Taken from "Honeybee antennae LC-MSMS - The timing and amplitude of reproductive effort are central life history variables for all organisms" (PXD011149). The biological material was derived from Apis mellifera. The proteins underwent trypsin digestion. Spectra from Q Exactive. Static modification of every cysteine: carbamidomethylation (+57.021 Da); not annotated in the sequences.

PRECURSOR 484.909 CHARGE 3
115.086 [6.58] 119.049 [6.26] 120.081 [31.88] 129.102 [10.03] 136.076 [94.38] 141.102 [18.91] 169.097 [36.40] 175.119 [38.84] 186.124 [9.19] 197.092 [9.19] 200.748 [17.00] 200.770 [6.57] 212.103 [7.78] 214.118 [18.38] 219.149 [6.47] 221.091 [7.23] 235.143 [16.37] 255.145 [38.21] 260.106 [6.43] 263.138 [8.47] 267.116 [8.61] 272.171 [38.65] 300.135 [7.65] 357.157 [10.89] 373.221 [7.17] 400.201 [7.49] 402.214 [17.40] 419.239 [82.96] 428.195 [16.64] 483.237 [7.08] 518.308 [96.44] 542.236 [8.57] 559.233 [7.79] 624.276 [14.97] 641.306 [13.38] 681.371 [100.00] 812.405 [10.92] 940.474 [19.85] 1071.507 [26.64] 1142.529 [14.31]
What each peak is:
  681.371 y5
  518.308 y4
  136.076 immonium Y
  419.239 y3
  175.119 y1
  272.171 y2
  255.145 y2-17
  169.097 internal PA
  120.081 immonium F
  1071.507 y9
  940.474 y8
  141.102 internal PA-28
  214.118 b2
  402.214 y3-17
  428.195 internal PAMGA
  235.143 internal YV-28
  624.276 b7-17
  641.306 b7
  812.405 y6
  357.157 internal PAMG
  197.092 b2-17
  186.124 a2
  263.138 internal YV
  559.233 internal PAMGAM
  212.103 internal NP
  300.135 internal PAM
  260.106 internal AMG
Top hit: VNPAMGAMYVFPR - almost certain, 99%
PTMs: none; Chemical formula: C66H101N17O16S2; Bond coverage: 9 of 12; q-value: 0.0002; Protein's organism: Apis mellifera